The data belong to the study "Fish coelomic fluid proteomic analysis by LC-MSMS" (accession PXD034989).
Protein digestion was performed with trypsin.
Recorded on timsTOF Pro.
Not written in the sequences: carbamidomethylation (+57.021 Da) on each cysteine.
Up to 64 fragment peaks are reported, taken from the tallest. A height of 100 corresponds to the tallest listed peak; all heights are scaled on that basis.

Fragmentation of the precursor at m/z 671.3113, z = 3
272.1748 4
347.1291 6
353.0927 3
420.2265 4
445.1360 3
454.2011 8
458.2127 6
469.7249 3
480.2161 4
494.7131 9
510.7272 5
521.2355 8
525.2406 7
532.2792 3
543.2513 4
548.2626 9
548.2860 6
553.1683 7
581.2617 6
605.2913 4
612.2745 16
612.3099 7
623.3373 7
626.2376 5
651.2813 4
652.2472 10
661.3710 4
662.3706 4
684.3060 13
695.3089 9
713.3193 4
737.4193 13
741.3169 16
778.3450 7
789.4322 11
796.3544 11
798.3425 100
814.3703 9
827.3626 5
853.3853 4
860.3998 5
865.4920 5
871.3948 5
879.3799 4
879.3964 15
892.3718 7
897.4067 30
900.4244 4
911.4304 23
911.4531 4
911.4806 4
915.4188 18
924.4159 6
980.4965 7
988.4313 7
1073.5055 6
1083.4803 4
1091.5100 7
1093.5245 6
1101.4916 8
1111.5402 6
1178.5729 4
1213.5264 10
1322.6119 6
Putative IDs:
* SQTHASTTTWLGGYDCVK - high, 99%
Calculated monoisotopic mass: 2010.9105 Da
Precursor mass error: +0.8 ppm
Share of listed intensity explained: 53%
Bonds covered: 11 of 17
Measured neutral mass: 2010.912 Da
Assignments: b4 454.2011 | b9^2+ 458.2127 | y4 521.2355 | b5 525.2406 | b6 612.2745 | y5 684.3060 | b7-H2O 695.3089 | b7 713.3193 | y6 741.3169 | b8-H2O 796.3544 | y7 798.3425 | b8 814.3703 | b9-H2O 897.4067 | y8 911.4304 | b9 915.4188 | b17-H2O^2+ 924.4159 | a10 1073.5055 | b10-H2O 1083.4803 | b10 1101.4916
Likely co-fragmented peptide: YSGDEGALQCLK (2+, m/z 670.81): y3 420.2265 | y4 548.2860 | y5 661.3710 | y7 789.4322